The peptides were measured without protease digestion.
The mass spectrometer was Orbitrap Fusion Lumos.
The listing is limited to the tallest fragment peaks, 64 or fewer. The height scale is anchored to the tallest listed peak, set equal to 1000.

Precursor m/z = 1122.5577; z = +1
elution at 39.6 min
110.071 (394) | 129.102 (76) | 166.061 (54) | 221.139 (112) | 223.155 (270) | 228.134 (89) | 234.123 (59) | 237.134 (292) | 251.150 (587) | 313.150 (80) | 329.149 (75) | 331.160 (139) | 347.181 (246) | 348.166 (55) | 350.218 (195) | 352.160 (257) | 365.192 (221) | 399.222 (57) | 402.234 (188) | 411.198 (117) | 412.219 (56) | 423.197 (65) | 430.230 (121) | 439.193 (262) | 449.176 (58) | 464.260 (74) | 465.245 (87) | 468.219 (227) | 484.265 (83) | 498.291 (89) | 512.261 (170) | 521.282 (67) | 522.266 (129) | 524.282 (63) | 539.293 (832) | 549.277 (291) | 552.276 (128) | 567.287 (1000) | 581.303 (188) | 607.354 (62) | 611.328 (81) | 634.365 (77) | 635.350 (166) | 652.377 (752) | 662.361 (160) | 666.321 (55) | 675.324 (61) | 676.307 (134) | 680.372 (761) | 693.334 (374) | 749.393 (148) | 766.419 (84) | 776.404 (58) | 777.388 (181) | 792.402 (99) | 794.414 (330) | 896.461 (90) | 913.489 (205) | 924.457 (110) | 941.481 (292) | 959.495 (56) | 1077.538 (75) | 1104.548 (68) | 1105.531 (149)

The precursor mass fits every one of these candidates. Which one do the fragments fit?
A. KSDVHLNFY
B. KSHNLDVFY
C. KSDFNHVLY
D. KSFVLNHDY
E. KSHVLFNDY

Option A. Ion matches (b and y): 9 for A, 3 for B, 3 for C, 1 for D and 1 for E.

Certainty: 0.99
Labelled peaks: 329.149 is y_2, 693.334 is y_5, 792.402 is y_6, 331.160 is b_3, 430.230 is b_4, 567.287 is b_5, 680.372 is b_6, 794.414 is b_7, 941.481 is b_8, 676.307 is y_5-17, 412.219 is b_4-18, 549.277 is b_5-18, 662.361 is b_6-18, 776.404 is b_7-18, 777.388 is b_7-17, 924.457 is b_8-17, 402.234 is a_4, 539.293 is a_5, 652.377 is a_6, 766.419 is a_7, 913.489 is a_8, 1104.548 is parent-18, 1105.531 is parent-17, 350.218 is internal VHL, 352.160 is internal DVH, 365.192 is internal HLN, 439.193 is internal SDVH, 464.260 is internal VHLN, 465.245 is internal DVHL, 512.261 is internal HLNF, 110.071 is immonium H